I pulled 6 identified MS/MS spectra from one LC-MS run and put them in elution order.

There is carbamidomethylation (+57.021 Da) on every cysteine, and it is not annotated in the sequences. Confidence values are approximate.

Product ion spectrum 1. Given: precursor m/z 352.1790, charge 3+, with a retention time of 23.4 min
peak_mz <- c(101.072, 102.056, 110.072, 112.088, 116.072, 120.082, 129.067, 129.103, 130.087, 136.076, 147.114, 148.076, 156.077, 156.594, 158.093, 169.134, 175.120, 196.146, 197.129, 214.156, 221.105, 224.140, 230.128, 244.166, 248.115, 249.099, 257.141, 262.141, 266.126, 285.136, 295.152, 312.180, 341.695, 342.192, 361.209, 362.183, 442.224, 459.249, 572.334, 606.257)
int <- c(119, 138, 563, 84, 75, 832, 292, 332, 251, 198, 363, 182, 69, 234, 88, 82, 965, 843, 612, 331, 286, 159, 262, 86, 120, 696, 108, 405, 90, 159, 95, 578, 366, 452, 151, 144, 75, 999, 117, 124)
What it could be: {"QHIEDAVDK": 0.99}
Organism: Candida albicans | Precursor neutral mass: 1053.515 Da
Assignments:
  147.114 y1 +K
  262.141 y2 +D
  361.209 y3 +V
  266.126 b2 +QH
  129.103 y1-18
  130.087 y1-17
  248.115 b2-18
  249.099 b2-17
  362.183 b3-17
  606.257 b5-17
  101.072 a1
  102.056 immonium E
  110.072 immonium H

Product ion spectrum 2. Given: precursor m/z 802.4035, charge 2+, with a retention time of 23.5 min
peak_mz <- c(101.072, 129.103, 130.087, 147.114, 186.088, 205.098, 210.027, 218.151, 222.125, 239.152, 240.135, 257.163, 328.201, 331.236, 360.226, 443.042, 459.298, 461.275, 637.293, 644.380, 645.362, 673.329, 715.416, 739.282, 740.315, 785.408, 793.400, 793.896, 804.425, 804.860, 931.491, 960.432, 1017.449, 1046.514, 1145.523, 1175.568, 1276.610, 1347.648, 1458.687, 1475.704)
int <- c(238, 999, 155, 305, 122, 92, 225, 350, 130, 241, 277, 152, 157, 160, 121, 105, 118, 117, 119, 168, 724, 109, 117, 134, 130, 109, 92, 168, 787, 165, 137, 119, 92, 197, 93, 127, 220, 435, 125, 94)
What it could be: {"KQATEDESAGQQLAK": 0.99}
Organism: Candida albicans | Precursor neutral mass: 1602.792 Da
Assignments:
  147.114 y1 +K
  218.151 y2 +A
  331.236 y3 +L
  459.298 y4 +Q
  644.380 y6 +GQ
  715.416 y7 +A
  931.491 y9 +ES
  1046.514 y10 +D
  1175.568 y11 +E
  1276.610 y12 +T
  1347.648 y13 +A
  1475.704 y14 +Q
  257.163 b2 +KQ
  328.201 b3 +A
  673.329 b6 +TED
  960.432 b9 +ESA
  1017.449 b10 +G
  1145.523 b11 +Q
  637.293 b12^2+ +Q
  129.103 y1-18
  130.087 y1-17
  1458.687 y14-17
  239.152 b2-18
  240.135 b2-17
  793.400 prec-18^2+
  793.896 prec-17^2+
  186.088 int GQ
  101.072 immonium Q

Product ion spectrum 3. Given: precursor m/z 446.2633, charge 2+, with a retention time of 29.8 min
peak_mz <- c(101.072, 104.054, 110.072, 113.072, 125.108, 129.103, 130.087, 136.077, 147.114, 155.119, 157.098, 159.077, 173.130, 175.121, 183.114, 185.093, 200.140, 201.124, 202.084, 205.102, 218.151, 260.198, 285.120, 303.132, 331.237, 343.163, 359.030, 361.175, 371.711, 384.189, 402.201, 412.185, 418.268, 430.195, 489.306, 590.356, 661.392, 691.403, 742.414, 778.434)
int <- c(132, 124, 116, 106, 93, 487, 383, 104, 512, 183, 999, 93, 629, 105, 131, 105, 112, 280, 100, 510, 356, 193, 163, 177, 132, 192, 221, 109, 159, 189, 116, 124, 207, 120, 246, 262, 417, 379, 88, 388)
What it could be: {"LSTTASIAK": 0.99}
Organism: Candida albicans | Precursor neutral mass: 890.512 Da
Assignments:
  147.114 y1 +K
  218.151 y2 +A
  331.237 y3 +I
  418.268 y4 +S
  489.306 y5 +A
  590.356 y6 +T
  691.403 y7 +T
  778.434 y8 +S
  201.124 b2 +LS
  129.103 y1-18
  130.087 y1-17
  200.140 y2-18
  183.114 b2-18
  173.130 a2
  159.077 int AS
  361.175 int STTA

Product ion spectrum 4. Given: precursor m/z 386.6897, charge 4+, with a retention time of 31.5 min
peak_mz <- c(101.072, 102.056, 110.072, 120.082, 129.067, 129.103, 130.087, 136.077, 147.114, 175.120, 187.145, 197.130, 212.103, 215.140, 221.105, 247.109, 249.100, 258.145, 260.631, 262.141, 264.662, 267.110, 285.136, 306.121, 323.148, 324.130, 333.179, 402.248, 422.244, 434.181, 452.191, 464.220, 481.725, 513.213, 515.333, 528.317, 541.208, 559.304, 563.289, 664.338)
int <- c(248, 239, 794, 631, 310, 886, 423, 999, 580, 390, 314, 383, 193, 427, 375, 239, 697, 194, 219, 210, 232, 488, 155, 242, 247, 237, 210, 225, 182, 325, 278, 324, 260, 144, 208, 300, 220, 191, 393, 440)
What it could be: {"EHGQLQYEHFQK": 0.99}
Organism: Candida albicans | Precursor neutral mass: 1542.730 Da
Assignments:
  147.114 y1 +K
  422.244 y3 +FQ
  559.304 y4 +H
  267.110 b2 +EH
  324.130 b3 +G
  452.191 b4 +Q
  129.103 y1-18
  130.087 y1-17
  258.145 y2-17
  481.725 y7-17^2+
  249.100 b2-18
  306.121 b3-18
  434.181 b4-18
  102.056 a1
  285.136 int HF
  323.148 int HGQ
  101.072 immonium Q
  110.072 immonium H
  120.082 immonium F
  136.077 immonium Y

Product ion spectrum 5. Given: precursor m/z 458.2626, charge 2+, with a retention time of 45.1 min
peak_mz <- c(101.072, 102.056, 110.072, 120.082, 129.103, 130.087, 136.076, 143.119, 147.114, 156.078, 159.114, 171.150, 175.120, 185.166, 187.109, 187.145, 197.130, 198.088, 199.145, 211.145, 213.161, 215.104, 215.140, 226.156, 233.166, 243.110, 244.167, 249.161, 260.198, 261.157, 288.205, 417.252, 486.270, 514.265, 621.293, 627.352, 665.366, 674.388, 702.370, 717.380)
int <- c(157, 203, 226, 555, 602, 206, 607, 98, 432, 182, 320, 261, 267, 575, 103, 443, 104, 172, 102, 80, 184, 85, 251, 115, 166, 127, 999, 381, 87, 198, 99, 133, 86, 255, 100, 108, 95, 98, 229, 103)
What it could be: {"VVDVLENK": 0.90}
Organism: Candida albicans | Precursor neutral mass: 914.511 Da
Assignments:
  147.114 y1 +K
  261.157 y2 +N
  717.380 y6
  199.145 b2 +VV
  129.103 y1-18
  130.087 y1-17
  171.150 a2
  102.056 immonium E

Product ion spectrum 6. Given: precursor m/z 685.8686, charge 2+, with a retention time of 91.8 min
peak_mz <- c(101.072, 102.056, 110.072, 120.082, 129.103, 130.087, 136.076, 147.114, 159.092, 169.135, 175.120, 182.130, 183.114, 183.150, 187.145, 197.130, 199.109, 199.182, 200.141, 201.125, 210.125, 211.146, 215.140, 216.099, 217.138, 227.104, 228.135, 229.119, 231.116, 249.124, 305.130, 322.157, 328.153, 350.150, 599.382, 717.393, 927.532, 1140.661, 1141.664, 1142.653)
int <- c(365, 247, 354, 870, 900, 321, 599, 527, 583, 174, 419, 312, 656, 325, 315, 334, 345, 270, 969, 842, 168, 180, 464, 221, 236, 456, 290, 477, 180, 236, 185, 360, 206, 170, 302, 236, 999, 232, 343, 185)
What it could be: {"DLSQPLSVENLR": 0.90}
Organism: Candida albicans | Precursor neutral mass: 1369.723 Da
Assignments:
  175.120 y1 +R
  717.393 y6
  927.532 y8 +PL
  229.119 b2 +DL
  201.125 a2
  101.072 immonium Q
  102.056 immonium E

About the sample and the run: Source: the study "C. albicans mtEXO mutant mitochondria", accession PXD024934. organism=Candida albicans. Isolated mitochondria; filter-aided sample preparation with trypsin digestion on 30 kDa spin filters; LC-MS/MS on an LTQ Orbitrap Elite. The sample: material: isolated mitochondria; extract: FASP trypsin digest. Digestion: trypsin. Fragmentation: HCD; instrument: LTQ Orbitrap Elite.